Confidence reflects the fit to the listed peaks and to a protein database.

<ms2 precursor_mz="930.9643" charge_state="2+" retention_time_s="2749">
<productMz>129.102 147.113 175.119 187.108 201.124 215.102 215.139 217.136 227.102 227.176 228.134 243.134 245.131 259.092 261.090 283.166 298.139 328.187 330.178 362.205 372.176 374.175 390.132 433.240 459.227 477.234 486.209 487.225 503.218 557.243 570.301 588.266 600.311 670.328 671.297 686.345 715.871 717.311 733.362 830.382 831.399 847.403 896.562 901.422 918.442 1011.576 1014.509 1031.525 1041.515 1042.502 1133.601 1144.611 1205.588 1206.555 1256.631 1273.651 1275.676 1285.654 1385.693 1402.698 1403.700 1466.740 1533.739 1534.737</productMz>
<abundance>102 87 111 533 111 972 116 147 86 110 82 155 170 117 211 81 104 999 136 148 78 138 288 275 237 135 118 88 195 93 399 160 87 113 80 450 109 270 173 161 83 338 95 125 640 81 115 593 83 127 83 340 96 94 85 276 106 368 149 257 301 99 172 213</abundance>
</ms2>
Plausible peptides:
  DVLMEEIIANYHANTK | 99%
Modified residues: none; Calculated mass: 1859.9087 Da; Mass error: +2.8 ppm; Bonds covered: 13 of 15
Fragment matches:
mz,ion
147.113,y1
362.205,y3
433.240,y4
570.301,y5
733.362,y6
847.403,y7
918.442,y8
1031.525,y9
1144.611,y10
1273.651,y11
1402.698,y12
1533.739,y13
215.102,b2
328.187,b3
459.227,b4
588.266,b5
717.311,b6
1014.509,b9
129.102,y1-H2O
901.422,y8-NH3
1256.631,y11-NH3
187.108,a2
215.139,int EI-CO
217.136,int LM-CO
227.176,int II
243.134,int EI
245.131,int LM
259.092,int EE
261.090,int ME
372.176,int EEI
374.175,int LME
390.132,int MEE
486.209,int ANYH
503.218,int LMEE
1403.700,y12 13C
1534.737,y13 13C

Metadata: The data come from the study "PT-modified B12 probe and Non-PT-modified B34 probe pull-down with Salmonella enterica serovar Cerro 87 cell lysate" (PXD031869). The sample is from Salmonella enterica subsp. enterica serovar Cerro. Experimental condition: strain: Cerro 87; material: cell lysate pull-down; medium: LB; treatment: PT-modified DNA probe B12 pull-down. Cleavage enzyme: trypsin. The spectra were recorded on Q Exactive.